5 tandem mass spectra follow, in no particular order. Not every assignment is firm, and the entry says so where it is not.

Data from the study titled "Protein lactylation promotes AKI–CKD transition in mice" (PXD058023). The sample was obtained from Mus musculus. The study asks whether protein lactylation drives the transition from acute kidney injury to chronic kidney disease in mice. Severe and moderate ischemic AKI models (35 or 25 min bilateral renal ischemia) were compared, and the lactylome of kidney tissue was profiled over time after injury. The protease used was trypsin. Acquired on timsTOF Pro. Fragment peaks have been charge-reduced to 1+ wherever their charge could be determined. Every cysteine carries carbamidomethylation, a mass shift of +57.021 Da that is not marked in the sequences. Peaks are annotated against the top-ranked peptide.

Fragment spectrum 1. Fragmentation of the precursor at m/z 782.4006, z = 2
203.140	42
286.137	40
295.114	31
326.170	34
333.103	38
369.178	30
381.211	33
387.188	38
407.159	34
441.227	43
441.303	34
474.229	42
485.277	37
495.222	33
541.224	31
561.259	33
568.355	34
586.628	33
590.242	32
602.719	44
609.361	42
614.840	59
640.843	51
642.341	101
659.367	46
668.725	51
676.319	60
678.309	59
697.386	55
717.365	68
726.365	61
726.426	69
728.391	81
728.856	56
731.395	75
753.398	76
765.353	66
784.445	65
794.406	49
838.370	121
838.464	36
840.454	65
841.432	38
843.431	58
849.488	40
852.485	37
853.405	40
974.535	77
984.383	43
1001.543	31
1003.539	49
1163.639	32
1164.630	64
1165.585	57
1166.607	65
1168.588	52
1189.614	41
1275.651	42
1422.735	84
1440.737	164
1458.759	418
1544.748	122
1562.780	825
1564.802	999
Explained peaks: none
Best match: unidentified
Precursor neutral mass: 1562.787 Da

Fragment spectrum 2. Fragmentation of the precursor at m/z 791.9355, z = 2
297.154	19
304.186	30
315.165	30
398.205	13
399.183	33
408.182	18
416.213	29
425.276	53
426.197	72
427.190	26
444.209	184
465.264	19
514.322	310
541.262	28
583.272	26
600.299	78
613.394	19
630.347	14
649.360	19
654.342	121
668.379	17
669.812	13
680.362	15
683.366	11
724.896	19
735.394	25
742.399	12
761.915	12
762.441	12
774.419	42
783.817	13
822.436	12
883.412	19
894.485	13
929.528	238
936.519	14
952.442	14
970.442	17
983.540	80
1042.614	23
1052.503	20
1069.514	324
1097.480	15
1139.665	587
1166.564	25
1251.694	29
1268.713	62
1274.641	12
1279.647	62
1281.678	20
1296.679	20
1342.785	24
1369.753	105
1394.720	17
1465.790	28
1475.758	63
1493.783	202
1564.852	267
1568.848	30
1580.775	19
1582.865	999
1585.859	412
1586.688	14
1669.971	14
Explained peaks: 297.154 [b3-H2O], 315.165 [b3], 416.213 [a4], 426.197 [b4-H2O], 444.209 [b4], 465.264 [y8^2+], 541.262 [b5], 630.347 [y5-H2O], 654.342 [b6], 742.399 [y13^2+], 822.436 [b8], 929.528 [y8], 1042.614 [y9], 1139.665 [y10], 1251.694 [y11-NH3], 1268.713 [y11], 1369.753 [y12], 1465.790 [y13-H2O], 1582.865 [precursor]
Best match: VNTEPLPAIEK[hydroxyisobutyryl]TGK
Confidence: leaning
Other possibilities: VNTEPLPAIEKTGK[hydroxyisobutyryl] - doubtful
Positional isomers that this scan does not fully resolve.
Precursor neutral mass: 1581.856 Da

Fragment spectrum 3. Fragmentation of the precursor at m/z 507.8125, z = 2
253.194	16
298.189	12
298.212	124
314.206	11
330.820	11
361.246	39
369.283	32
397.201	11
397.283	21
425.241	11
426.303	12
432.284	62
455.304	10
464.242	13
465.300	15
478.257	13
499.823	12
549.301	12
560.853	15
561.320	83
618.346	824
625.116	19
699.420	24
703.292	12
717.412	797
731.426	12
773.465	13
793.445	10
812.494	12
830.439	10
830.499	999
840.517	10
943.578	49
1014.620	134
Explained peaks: 298.212 [b3], 361.246 [y2], 369.283 [a4], 397.283 [b4], 432.284 [y3], 561.320 [y4], 618.346 [y5], 717.412 [y6], 812.494 [y7-H2O], 830.499 [y7], 943.578 [y8], 1014.620 [precursor]
Best match: AILVGEAK[hydroxyisobutyryl]K
Confidence: fairly confident
Other possibilities: AILVGEAKK[hydroxyisobutyryl] - doubtful
Positional isomers that this scan does not fully resolve.
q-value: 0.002
Organism: Mus musculus
Precursor neutral mass: 1013.610 Da
Specificity: one end was not made by the enzyme

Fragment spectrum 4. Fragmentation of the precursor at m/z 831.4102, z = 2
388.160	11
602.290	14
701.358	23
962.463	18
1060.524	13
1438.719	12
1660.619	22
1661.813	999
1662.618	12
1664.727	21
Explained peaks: 388.160 [b3], 602.290 [b4], 701.358 [b5], 1060.524 [y10], 1661.813 [precursor]
Best match: SHYK[hydroxyisobutyryl]VGENADSQIK
Confidence: tentative
Precursor neutral mass: 1660.806 Da

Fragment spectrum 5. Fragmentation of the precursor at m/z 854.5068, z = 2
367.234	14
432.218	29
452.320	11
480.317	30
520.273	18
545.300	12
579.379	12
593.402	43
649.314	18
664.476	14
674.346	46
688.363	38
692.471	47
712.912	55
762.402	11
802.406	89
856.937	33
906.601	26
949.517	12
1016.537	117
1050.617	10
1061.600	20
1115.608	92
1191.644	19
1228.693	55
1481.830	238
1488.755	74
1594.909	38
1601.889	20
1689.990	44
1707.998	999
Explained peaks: 367.234 [internal-LGPV], 432.218 [y4], 452.320 [a5], 480.317 [b5], 545.300 [y5], 593.402 [b6], 664.476 [a7], 674.346 [y6], 692.471 [b7], 712.912 [y12^2+], 802.406 [y7], 906.601 [b8], 1016.537 [y8], 1115.608 [y9], 1228.693 [y10], 1481.830 [y13], 1594.909 [y14], 1707.998 [precursor]
Best match: LLGPVLVK[hydroxyisobutyryl]QELGEAR
Confidence: fairly confident
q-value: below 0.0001
Organism: Mus musculus
Precursor neutral mass: 1706.999 Da